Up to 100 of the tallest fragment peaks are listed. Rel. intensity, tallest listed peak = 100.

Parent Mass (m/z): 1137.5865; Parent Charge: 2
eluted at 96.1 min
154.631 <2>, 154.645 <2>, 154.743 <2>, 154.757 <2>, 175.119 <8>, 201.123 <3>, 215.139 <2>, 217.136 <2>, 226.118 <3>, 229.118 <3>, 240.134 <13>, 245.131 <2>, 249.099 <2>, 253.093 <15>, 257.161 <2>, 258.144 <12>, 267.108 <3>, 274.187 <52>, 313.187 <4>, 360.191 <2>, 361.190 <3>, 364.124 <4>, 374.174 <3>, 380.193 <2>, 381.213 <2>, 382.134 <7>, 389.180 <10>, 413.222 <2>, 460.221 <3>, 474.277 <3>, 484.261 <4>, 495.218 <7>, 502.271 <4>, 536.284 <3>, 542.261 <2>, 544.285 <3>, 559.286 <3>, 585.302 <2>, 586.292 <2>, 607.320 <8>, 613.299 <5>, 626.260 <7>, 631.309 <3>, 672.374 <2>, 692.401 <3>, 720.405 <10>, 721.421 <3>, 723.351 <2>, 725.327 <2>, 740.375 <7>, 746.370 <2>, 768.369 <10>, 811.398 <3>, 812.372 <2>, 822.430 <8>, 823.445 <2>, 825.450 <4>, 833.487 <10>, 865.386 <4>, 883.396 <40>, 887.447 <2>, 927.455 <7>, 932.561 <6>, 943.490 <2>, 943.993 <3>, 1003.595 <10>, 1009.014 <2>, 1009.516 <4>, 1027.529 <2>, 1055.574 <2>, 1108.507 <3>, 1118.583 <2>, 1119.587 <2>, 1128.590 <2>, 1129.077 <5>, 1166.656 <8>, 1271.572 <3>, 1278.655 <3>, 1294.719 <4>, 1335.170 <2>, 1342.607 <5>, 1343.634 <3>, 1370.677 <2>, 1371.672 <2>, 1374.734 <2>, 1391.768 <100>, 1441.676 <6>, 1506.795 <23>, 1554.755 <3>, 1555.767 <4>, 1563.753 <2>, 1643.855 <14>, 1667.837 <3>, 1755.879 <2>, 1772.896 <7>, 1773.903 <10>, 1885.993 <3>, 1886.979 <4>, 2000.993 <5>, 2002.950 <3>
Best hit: ASVMLEHDPQYAVILAFDVR - 99%
Modifications: none
Elemental formula: C103H160N26O30S
Explained intensity: 84%
Backbone bonds with an ion: 17 of 19
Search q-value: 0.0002
Neutral mass: 2273.158 Da
Peak labels: y1 at 175.119 | int(ML-28) at 217.136 | int(PQ) at 226.118 | b3-18 at 240.134 | int(ML) at 245.131 | int(EH-18) at 249.099 | int(HD) at 253.093 | y2-17 at 257.161 | b3 at 258.144 | int(EH) at 267.108 | y2 at 274.187 | a4 at 361.190 | int(EHD-18) at 364.124 | int(MLE) at 374.174 | int(LEH) at 380.193 | int(EHD) at 382.134 | b4 at 389.180 | int(PQYA) at 460.221 | a5 at 474.277 | b5-18 at 484.261 | int(LEHD) at 495.218 | b5 at 502.271 | y4 at 536.284 | int(PQYAV) at 559.286 | y5 at 607.320 | b6-18 at 613.299 | b6 at 631.309 | int(PQYAVI) at 672.374 | y6 at 720.405 | a7 at 740.375 | b7 at 768.369 | y14^2 at 822.430 | y7 at 833.487 | b8-18 at 865.386 | b8 at 883.396 | y8 at 932.561 | b17^2 at 943.490 | b17^2 isotope at 943.993 | y9 at 1003.595 | y17^2 at 1009.014 | y17^2 isotope at 1009.516 | b10 at 1108.507 | p-18^2 at 1128.590 | p-17^2 at 1129.077 | y10 at 1166.656 | b11 at 1271.572 | y11 at 1294.719 | b12 at 1342.607 | y12-17 at 1374.734 | y12 at 1391.768 | b13 at 1441.676 | y13 at 1506.795 | b14 at 1554.755 | b14 isotope at 1555.767 | y14 at 1643.855 | b15 at 1667.837 | y15-17 at 1755.879 | y15 at 1772.896 | y15 isotope at 1773.903 | y16 at 1885.993 | b18 at 2000.993

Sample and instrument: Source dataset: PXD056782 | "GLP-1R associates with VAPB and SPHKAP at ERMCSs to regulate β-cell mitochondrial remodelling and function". The biological source of the sample is Rattus norvegicus. Protease for the digest: trypsin. MS2 spectra: HCD, acquired on Q Exactive.